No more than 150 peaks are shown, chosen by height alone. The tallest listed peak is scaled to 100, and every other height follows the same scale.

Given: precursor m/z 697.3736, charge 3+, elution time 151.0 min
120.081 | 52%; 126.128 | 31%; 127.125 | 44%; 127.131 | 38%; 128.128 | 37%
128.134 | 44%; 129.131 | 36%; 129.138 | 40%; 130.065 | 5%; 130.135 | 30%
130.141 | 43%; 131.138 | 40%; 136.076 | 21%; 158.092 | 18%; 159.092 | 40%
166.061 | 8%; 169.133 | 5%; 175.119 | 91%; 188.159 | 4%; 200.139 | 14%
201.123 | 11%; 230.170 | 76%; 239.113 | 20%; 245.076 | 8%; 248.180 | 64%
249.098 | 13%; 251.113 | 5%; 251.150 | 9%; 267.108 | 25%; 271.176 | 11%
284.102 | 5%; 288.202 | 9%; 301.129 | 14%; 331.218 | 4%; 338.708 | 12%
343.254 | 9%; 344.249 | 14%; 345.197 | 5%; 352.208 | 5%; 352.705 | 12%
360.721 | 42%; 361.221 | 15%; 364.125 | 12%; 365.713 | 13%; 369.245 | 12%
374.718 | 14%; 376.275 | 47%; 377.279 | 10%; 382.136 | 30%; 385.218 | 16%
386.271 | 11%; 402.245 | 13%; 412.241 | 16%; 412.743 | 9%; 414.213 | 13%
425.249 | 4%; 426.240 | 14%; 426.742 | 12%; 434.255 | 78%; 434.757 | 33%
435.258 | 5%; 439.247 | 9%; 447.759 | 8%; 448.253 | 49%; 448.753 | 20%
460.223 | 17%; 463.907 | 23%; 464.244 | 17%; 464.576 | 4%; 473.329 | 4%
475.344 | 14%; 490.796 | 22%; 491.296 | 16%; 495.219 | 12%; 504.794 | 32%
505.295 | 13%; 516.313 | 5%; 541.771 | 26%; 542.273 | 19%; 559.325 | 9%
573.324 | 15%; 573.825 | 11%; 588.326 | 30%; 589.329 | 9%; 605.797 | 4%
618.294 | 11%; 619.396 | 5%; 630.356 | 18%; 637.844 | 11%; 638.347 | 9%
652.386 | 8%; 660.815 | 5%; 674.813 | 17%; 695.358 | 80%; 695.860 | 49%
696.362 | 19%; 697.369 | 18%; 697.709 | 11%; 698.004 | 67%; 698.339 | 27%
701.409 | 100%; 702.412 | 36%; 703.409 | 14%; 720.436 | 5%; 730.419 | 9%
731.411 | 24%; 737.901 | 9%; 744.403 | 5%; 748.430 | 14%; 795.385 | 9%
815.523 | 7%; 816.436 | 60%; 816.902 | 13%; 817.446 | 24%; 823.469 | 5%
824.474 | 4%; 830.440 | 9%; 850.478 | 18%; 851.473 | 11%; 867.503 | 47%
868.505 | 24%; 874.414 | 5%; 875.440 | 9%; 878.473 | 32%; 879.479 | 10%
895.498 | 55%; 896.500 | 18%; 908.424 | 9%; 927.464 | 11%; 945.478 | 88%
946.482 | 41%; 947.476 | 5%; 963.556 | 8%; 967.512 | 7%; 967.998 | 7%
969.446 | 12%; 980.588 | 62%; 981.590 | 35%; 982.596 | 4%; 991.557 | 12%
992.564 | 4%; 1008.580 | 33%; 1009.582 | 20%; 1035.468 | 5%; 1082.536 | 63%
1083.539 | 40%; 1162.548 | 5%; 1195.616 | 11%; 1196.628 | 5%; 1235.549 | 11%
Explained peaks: 120.081 Imm-F; 126.128 tag reporter; 127.125 tag reporter; 127.131 tag reporter; 128.128 tag reporter; 128.134 tag reporter; 129.131 tag reporter; 129.138 tag reporter; 130.135 tag reporter; 130.141 tag reporter; 131.138 tag reporter; 158.092 y1-17; 159.092 Imm-W; 175.119 y1; 230.170 intact tag; 239.113 internal HE-28; 245.076 internal ED; 249.098 internal HE-18; 251.150 internal IH; 267.108 internal HE; 271.176 y2-17; 288.202 y2; 301.129 internal WN; 364.125 internal HED-18; 365.713 b4-18^2+; 374.718 b4^2+; 382.136 internal HED; 385.218 y3-17; 386.271 b1; 402.245 y3; 414.213 internal IWN; 439.247 b5-18^2+; 448.253 b5^2+; 448.753 b5^2+ isotope; 495.219 internal IHED; 504.794 b6^2+; 505.295 b6^2+ isotope; 516.313 b2-17; 541.771 y8^2+; 542.273 y8^2+ isotope; 573.324 b7^2+; 573.825 b7^2+ isotope; 588.326 y4; 589.329 y4 isotope; 630.356 b3-17; 637.844 b8^2+; 638.347 b8^2+ isotope; 695.358 b9^2+; 695.860 b9^2+ isotope; 696.362 b9^2+ 2nd isotope; 701.409 y5; 702.412 y5 isotope; 703.409 y5 2nd isotope; 720.436 a4; 730.419 b4-18; 748.430 b4; 816.436 y6; 817.446 y6 isotope; 867.503 a5; 868.505 a5 isotope; 878.473 b5-17; 879.479 b5-17 isotope; 895.498 b5; 896.500 b5 isotope; 927.464 y7-18; 945.478 y7; 946.482 y7 isotope; 980.588 a6; 981.590 a6 isotope; 982.596 a6 2nd isotope; 991.557 b6-17; 992.564 b6-17 isotope; 1008.580 b6; 1009.582 b6 isotope; 1082.536 y8; 1083.539 y8 isotope; 1195.616 y9; 1196.628 y9 isotope
Call: (tmt)-RFNTFIHEDIWNIR
How sure: secure, 99%
Monoisotopic mass: 2089.1060 Da | Error: -3.4 ppm | Intensity explained: 69% | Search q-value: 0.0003 | From protein: Ribonuclease 4 (RNASE4, P34096) | Protein's organism: Homo sapiens | Residues the ladder does not order: F2-T4

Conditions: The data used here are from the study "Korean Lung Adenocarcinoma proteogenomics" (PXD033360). Organism: Homo sapiens. Conditions of this sample: material: lung tissue; clinical group: never-smoker lung adenocarcinoma without EGFR or ALK alteration; extract: tryptic peptides, high-pH reversed-phase fraction, global proteome; fraction: 14. Enzyme: trypsin. Run on Q Exactive, fragmented with HCD.